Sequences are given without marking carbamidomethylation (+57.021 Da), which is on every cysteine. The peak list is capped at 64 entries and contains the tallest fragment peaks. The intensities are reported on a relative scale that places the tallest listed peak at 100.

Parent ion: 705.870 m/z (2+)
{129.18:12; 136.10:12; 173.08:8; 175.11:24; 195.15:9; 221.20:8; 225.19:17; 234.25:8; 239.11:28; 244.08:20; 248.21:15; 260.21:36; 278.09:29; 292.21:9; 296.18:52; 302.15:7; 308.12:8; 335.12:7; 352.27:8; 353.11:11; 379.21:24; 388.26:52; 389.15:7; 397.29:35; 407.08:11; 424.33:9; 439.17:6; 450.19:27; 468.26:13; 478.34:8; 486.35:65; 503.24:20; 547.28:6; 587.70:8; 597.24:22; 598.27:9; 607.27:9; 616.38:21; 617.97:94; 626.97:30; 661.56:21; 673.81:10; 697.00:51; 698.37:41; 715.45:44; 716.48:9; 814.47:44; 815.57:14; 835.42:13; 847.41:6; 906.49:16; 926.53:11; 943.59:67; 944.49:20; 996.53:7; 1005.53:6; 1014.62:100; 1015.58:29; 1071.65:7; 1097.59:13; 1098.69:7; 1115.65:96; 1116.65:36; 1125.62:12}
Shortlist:
1. ASHTAEVVLDNVR, probability 0.99
Mods: none
Molecular formula: C59H99N19O21
Intensity explained: 63%
From protein: Acyl-CoA dehydrogenase (MSMEG_0531, A0QPV4)
Precursor neutral mass: 1409.725 Da
Order not shown by the fragments: A1-S2, N11-V12
Assignments: y1 at 175.11 | b3-H2O at 278.09 | b3 at 296.18 | b4-H2O at 379.21 | y3 at 388.26 | y3 iso1 at 389.15 | b4 at 397.29 | b5-H2O at 450.19 | b5 at 468.26 | y4 at 503.24 | b6 at 597.24 | b6 iso1 at 598.27 | y5 at 616.38 | y11 2+ at 626.97 | y12-H2O 2+ at 661.56 | prec-H2O 2+ at 697.00 | y6 at 715.45 | y6 iso1 at 716.48 | y7 at 814.47 | y7 iso1 at 815.57 | y8-NH3 at 926.53 | y8 at 943.59 | y8 iso1 at 944.49 | y9-H2O at 996.53 | b10-H2O at 1005.53 | y9 at 1014.62 | y9 iso1 at 1015.58 | y10-H2O at 1097.59 | y10 at 1115.65 | y10 iso1 at 1116.65

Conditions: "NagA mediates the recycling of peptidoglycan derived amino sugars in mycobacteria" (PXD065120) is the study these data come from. The origin of the sample is Mycolicibacterium smegmatis. Conditions of this sample: material: whole cells; medium: Middlebrook 7H9; time: mid-exponential phase (OD600 0.8); genotype: nagA deletion mutant. The protease used was trypsin. What were the spectra measured on? Orbitrap Fusion. Fragments were measured at unit resolution, so match them within 0.5 m/z.